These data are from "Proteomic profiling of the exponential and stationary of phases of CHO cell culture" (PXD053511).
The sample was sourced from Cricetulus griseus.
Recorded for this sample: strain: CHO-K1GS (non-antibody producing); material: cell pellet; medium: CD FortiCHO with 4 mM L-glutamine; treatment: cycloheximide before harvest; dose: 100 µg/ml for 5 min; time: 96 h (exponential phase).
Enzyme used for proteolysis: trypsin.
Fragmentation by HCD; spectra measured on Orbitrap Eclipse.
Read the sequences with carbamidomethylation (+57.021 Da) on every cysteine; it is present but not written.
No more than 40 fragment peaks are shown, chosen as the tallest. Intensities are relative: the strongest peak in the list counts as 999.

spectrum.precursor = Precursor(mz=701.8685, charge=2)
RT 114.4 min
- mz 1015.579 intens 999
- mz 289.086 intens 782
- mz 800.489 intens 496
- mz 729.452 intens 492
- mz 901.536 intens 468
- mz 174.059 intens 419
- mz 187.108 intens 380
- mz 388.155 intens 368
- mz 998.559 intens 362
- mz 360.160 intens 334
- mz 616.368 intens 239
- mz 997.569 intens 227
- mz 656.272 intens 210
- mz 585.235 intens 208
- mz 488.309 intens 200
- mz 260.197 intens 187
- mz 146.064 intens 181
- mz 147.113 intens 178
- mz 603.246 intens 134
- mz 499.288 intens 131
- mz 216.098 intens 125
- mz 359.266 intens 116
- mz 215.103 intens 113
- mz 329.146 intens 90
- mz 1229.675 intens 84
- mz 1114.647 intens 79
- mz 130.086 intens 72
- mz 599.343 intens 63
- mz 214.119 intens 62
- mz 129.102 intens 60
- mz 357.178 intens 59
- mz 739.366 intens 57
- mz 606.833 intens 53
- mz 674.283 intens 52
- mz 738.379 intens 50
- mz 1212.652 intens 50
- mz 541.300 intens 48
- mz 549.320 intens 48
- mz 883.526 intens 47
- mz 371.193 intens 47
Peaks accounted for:
  129.102 y(1)-H2O
  130.086 y(1)-NH3
  146.064 a(1)
  147.113 y(1)
  174.059 b(1)
  187.108 int. DV-CO
  214.119 int. VN
  215.103 int. DV
  216.098 int. NT
  260.197 y(2)
  289.086 b(2)
  329.146 int. DVN
  357.178 int. QEV
  359.266 y(3)
  360.160 a(3)
  371.193 int. LQE
  388.155 b(3)
  488.309 y(4)
  499.288 y(9)-H2O++
  549.320 y(10)-NH3++
  585.235 b(5)-H2O
  599.343 y(5)-NH3
  603.246 b(5)
  606.833 y(11)-NH3++
  616.368 y(5)
  656.272 b(6)-H2O
  674.283 b(6)
  729.452 y(6)
  800.489 y(7)
  883.526 y(8)-H2O
  901.536 y(8)
  997.569 y(9)-H2O
  998.559 y(9)-NH3
  1015.579 y(9)
  1114.647 y(10)
  1212.652 y(11)-NH3
  1229.675 y(11)
Call: [Acetyl]-MDVNTALQEVLK
Assignment confidence: firm
Modified residues: acetylation on the N-terminus | Neutral mass: 1401.722 Da